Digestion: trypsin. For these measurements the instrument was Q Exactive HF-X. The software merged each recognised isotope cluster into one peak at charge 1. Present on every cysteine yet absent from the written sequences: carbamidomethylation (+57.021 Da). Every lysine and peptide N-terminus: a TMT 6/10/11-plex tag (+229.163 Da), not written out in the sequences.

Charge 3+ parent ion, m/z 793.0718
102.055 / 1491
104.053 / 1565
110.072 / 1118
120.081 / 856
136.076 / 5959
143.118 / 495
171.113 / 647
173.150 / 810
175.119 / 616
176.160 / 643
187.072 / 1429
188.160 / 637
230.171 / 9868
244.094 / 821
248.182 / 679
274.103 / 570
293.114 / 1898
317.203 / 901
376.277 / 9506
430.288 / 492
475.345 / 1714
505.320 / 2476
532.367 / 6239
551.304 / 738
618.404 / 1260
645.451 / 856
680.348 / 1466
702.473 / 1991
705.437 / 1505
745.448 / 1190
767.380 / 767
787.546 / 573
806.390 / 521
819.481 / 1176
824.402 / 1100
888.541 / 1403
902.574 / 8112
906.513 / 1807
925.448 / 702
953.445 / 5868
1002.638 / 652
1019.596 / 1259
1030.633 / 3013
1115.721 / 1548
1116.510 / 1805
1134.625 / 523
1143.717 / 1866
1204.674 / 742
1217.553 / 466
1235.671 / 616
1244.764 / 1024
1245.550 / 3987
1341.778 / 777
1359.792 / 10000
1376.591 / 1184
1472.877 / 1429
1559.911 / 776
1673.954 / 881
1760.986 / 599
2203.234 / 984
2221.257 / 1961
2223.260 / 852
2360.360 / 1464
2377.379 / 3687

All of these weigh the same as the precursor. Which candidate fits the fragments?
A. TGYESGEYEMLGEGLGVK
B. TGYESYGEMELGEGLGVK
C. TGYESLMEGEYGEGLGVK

Result: A, TGYESGEYEMLGEGLGVK.

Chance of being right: 99%
Ion assignments: 102.055 immonium E; 104.053 immonium M; 136.076 immonium Y; 230.171 whole tag; 244.094 internal-GEG; 274.103 internal-ESG; 376.277 y1+; 475.345 y2+; 532.367 y3+; 551.304 b3+; 645.451 y4+; 680.348 b4+; 702.473 y5+; 767.380 b5+; 806.390 b6-H2O+; 824.402 b6+; 888.541 y7+; 925.448 a7+; 953.445 b7+; 1116.510 b8+; 1217.553 a9+; 1245.550 b9+; 1376.591 b10+